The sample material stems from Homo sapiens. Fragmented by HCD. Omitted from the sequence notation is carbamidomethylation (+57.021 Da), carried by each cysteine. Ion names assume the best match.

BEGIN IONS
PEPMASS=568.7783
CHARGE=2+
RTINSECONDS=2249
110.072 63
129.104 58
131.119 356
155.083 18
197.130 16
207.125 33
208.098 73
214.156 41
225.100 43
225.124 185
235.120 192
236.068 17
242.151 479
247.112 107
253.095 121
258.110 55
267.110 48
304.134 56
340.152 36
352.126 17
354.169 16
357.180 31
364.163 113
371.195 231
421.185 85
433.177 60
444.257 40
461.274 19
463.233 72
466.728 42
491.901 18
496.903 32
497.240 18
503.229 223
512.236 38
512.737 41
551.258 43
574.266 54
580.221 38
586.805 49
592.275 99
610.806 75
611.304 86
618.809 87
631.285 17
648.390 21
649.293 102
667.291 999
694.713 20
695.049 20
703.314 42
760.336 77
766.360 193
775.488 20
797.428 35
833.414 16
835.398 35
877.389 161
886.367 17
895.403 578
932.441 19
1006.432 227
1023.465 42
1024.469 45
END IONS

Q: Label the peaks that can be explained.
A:
110.072 → Imm-H
155.083 → internal GP
197.130 → internal VP
207.125 → internal PH-CO
214.156 → a2+
225.124 → b2-NH3+
235.120 → internal PH
242.151 → b2+
247.112 → y2+
258.110 → internal QE
267.110 → internal HE
304.134 → y3+
354.169 → b3-NH3+
357.180 → internal QEV
364.163 → internal PHE
371.195 → b3+
421.185 → internal PHEG
433.177 → y4+
463.233 → internal EVPH
503.229 → y9-H2O++
512.236 → y9++
512.737 → y9++ isotope
667.291 → y6+
766.360 → y7+
833.414 → b7+
877.389 → y8-H2O+
895.403 → y8+
1006.432 → y9-NH3+
1023.465 → y9+
1024.469 → y9+ isotope

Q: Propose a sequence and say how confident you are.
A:
- LQEVPHEGPM	0.99

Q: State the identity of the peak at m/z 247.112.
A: Ion: y2+. m/z: 247.112. Corresponds to the last 2 residues (PM), charge 1+.

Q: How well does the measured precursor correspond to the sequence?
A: The calculated m/z equals 568.7739; accordingly, the error equals +7.8 ppm.

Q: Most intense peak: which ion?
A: The annotation at m/z 667.291 is y6+, which stands for the last 6 residues (PHEGPM), charge 1+.